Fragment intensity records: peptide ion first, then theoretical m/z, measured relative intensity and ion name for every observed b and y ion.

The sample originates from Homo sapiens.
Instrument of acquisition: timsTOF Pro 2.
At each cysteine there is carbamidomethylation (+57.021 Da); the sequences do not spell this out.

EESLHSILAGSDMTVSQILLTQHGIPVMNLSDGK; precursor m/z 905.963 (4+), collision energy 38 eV
480.74=61 y9(2+)
519.28=107 y5
537.29=177 y10(2+)
596.27=350 b5
620.30=257 b12(2+)
633.32=210 y6
683.30=187 b6
685.82=135 b13(2+)
698.36=397 y13(2+)
736.34=252 b14(2+)
748.88=999 y14(2+)
764.36=173 y7
785.87=495 b15(2+)
796.38=117 b7
805.42=373 y15(2+)
861.96=430 y16(2+)
893.42=42 b17(2+)
909.47=303 b8
918.51=280 y17(2+)
960.48=434 y9
980.50=215 b9
982.54=112 y18(2+)
1026.05=331 y19(2+)
1037.53=103 b10
1075.59=210 y20(2+)
1126.11=341 y21(2+)
1130.59=205 y11
1191.63=233 y22(2+)
1239.59=294 b12
1267.65=229 y12
1274.64=275 b24(2+)
1292.66=243 y24(2+)
1321.17=168 y25(2+)
1370.63=229 b13
1570.74=187 b15

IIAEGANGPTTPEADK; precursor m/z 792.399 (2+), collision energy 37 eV
227.18=282 b2
262.14=354 y2
298.21=270 b3
333.18=307 y3
427.26=176 b4
462.22=49 y4
484.28=173 b5
555.31=121 b6
559.27=999 y5
660.32=299 y6
669.36=297 b7
726.38=185 b8
761.37=183 y7
858.42=148 y8
915.44=735 y9
924.48=22 b10
1025.53=185 b11
1029.48=208 y10
1100.52=176 y11
1157.54=307 y12
1251.62=25 b13
1286.59=215 y13
1322.66=69 b14
1357.62=188 y14
1437.69=67 b15
1470.71=161 y15

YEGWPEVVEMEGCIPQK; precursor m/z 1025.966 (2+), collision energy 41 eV
293.11=178 b2
350.13=803 b3
372.22=999 y3
485.31=660 y4
536.21=990 b4
702.36=428 y6
831.40=562 y7
861.38=375 b7
960.45=223 b8
1089.49=366 b9
1091.49=178 y9
1190.55=250 y10
1289.62=268 y11
1515.72=384 y13
1679.71=571 b14

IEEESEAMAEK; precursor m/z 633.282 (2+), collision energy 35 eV
372.18=678 b3
478.23=310 y4
549.27=494 y5
678.31=655 y6
765.34=999 y7
788.33=425 b7
894.39=539 y8
1023.43=574 y9
1152.47=574 y10